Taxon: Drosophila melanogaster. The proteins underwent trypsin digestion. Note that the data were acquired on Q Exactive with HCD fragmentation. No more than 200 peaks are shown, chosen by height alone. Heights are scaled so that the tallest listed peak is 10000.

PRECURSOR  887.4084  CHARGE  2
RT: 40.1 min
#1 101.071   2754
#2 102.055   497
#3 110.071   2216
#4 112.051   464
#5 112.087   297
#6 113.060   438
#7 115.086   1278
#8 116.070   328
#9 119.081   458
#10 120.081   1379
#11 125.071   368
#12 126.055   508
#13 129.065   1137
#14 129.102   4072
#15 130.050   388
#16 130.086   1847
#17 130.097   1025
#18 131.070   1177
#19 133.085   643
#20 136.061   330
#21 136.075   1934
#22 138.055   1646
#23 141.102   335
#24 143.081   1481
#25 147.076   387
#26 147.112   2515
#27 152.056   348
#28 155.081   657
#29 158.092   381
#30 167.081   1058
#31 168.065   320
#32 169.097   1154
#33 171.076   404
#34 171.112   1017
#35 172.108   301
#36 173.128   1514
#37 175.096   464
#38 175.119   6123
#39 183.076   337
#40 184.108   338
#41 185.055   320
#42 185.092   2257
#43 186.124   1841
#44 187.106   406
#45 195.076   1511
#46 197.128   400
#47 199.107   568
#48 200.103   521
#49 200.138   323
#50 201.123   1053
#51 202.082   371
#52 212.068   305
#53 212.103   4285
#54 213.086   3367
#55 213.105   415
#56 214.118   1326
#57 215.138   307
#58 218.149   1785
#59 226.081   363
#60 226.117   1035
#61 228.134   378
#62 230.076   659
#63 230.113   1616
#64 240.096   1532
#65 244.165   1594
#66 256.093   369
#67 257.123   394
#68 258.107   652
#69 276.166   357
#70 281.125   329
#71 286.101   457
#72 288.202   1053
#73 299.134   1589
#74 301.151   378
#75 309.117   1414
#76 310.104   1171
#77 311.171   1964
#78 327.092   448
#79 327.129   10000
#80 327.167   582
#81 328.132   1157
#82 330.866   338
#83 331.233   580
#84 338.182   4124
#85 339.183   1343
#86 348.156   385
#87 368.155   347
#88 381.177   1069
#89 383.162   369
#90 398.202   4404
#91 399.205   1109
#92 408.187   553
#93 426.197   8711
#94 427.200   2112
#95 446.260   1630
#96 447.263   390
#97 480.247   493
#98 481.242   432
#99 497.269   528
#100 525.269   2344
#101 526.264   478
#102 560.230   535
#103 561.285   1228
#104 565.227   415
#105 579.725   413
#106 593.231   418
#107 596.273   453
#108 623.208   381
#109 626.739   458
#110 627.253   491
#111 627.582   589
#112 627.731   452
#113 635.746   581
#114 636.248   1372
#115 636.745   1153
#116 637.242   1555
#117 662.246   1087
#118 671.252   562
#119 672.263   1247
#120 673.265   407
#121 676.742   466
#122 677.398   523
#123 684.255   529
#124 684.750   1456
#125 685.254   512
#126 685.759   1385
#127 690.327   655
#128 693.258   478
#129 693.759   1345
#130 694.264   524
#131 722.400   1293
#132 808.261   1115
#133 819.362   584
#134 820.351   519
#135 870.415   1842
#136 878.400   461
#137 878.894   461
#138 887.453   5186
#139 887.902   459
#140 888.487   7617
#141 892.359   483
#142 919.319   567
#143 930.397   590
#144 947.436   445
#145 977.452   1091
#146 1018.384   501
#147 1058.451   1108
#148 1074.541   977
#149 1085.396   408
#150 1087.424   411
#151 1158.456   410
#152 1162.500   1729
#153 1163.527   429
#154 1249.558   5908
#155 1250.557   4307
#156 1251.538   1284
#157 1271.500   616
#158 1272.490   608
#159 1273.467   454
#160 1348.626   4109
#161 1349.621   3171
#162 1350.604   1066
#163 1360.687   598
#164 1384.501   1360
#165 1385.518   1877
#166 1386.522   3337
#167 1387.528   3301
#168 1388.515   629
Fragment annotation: 147.112 y1; 218.149 y2; 331.233 y3; 446.260 y4; 561.285 y5; 690.327 y6; 819.362 y7; 947.436 y8; 1249.558 y11; 1348.626 y12; 213.086 b2; 327.129 b3; 426.197 b4; 525.269 b5; 129.102 y1-H2O; 130.086 y1-NH3; 200.138 y2-H2O; 201.123 y2-NH3; 930.397 y8-NH3; 1058.451 y9-NH3; 195.076 b2-H2O; 309.117 b3-H2O; 310.104 b3-NH3; 408.187 b4-H2O; 185.092 a2; 299.134 a3; 398.202 a4; 497.269 a5; 878.400 precursor-H2O^2; 311.171 internal PNV; 101.071 Imm-Q; 102.055 Imm-E; 328.132 b3+i; 399.205 a4+i; 427.200 b4+i; 447.263 y4+i; 878.894 precursor-H2O^2+i; 1250.557 y11+i; 1349.621 y12+i
Peptide: DPNVVSSQQEEDDIAK
Posterior probability: 0.99
Modifications: none
Elemental formula: C72H116N20O32
Bonds covered: 12 of 15
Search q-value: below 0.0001
Protein match: Jak pathway signal transduction adaptor molecule (Stam, Q9XTL2)
Residues: 165-180
Protein's organism: Drosophila melanogaster
Precursor neutral mass: 1772.802 Da
Residues whose order the peaks leave open: D1-P2, S6-Q8